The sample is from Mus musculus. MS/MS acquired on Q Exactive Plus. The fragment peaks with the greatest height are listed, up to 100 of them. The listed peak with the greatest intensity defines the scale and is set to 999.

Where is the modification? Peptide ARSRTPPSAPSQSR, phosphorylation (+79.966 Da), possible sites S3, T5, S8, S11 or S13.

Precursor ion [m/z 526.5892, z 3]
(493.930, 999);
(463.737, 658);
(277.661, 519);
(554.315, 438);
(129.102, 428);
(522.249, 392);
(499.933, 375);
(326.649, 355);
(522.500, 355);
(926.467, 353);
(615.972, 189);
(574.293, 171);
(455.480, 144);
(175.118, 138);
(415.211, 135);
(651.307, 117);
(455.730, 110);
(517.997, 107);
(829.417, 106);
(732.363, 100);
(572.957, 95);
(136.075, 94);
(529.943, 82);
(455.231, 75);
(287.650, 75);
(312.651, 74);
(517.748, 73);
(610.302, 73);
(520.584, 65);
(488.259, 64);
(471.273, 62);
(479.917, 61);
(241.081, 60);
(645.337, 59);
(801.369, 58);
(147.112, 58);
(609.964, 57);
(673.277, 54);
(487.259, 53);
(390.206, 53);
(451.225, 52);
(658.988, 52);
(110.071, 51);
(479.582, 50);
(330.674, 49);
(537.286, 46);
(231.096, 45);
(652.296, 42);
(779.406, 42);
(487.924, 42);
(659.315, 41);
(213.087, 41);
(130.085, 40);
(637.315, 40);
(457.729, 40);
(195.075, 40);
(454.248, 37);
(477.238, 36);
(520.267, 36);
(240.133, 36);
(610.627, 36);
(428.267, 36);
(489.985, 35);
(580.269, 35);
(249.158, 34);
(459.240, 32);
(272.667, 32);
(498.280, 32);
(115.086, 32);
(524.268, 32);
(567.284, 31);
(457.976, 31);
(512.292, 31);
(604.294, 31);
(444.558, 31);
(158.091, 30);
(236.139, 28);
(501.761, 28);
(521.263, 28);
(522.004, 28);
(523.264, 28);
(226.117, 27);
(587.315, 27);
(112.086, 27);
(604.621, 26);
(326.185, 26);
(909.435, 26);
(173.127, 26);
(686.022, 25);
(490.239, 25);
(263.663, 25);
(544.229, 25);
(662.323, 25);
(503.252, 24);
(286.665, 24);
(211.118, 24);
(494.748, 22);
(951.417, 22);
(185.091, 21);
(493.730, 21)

What is seen for b(4) 2+ at 236.139 and b(4) at 471.273 fits T5 and does not fit S3. The evidence from b(5) 2+ at 326.649, y(9) 2+ at 463.737 and y(9) at 926.467 fits T5 and not S8. When tested against b(5) 2+ at 326.649, y(9) 2+ at 463.737 and y(9) at 926.467, the placement at T5 holds and the placement at S11 does not. Modification site T5, peptide ARSRT[Phospho]PPSAPSQSR.

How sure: fairly high
Not ruled out: ARS[Phospho]RTPPSAPSQSR (very low)
Peak identities, taking the likeliest candidate: imm. R-NH3 = 112.09, b(3) 2+ = 158.09, y(1) = 175.12, internal PS = 185.09, b(2)-NH3 = 211.12, b(4) 2+ = 236.14, b(5)-H3PO4 2+ = 277.66, y(5) 2+ = 287.65, b(6)-H3PO4 2+ = 326.19, b(5) 2+ = 326.65, y(3) = 390.21, y(8) 2+ = 415.21, b(4)-NH3 = 454.25, y(9)-NH3 2+ = 455.23, y(9) 2+ = 463.74, b(4) = 471.27, y(4) = 477.24, b(9)-H2O 2+ = 493.73, prec-H3PO4 3+ = 493.93, prec-H2O 3+ = 520.58, b(5)-H3PO4 = 554.32, y(5) = 574.29, y(6) = 645.34, b(5) = 652.30, y(7) = 732.36, y(8) = 829.42, y(9)-NH3 = 909.44, y(9) = 926.47